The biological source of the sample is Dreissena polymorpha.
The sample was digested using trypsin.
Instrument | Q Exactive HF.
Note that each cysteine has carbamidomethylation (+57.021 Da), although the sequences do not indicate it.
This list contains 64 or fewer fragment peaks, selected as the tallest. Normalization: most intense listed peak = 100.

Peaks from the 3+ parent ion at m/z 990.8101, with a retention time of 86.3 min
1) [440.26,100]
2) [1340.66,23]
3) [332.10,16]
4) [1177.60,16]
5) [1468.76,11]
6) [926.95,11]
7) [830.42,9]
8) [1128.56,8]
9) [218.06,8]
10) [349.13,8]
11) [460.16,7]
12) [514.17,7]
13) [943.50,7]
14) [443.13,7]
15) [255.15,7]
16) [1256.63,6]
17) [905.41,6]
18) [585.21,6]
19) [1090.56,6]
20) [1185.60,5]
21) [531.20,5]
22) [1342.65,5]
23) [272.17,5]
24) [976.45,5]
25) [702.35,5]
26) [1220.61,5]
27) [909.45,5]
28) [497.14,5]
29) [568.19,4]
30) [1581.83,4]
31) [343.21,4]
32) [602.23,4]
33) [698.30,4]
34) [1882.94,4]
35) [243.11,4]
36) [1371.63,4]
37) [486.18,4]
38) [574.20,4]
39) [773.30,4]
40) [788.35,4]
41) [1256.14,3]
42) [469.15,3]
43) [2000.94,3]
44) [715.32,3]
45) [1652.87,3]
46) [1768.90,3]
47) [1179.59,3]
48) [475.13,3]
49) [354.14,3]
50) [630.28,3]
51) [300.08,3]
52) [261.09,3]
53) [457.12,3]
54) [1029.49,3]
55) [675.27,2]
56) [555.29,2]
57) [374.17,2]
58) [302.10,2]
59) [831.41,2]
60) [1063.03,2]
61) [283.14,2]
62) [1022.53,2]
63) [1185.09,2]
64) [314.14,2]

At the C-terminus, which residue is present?
R = arginine.

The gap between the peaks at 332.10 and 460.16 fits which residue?
The step is 128.06; glutamine (Q) has residue mass 128.06 and matches it.

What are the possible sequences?
CGNQAAIMELDDALKYSFLQFDPAPR
Estimated probability: 99%

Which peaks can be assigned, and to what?
218.06 b2, 243.11 internal-NQ, 255.15 y2-17, 261.09 internal-ME, 272.17 y2, 302.10 internal-DDA, 314.14 internal-NQA, 332.10 b3, 343.21 y3, 374.17 internal-IME, 440.26 y4, 443.13 b4-17, 460.16 b4, 514.17 b5-17, 531.20 b5, 555.29 y5, 585.21 b6-17, 602.23 b6, 698.30 b7-17, 702.35 y6, 715.32 b7, 830.42 y7, 943.50 y8, 1063.03 y18^2+, 1090.56 y9, 1128.56 y19^2+, 1177.60 y10, 1185.09 y20^2+, 1220.61 y21^2+, 1256.14 y22^2+, 1256.63 y22^2+ 13C, 1340.66 y11, 1468.76 y12, 1581.83 y13, 1652.87 y14, 1882.94 y16

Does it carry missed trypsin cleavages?
Count: 1. Location: after K15.

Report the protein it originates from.
Serine/threonine-protein phosphatase (DPMN_025473, A0A9D4LR63), residues 270 to 295.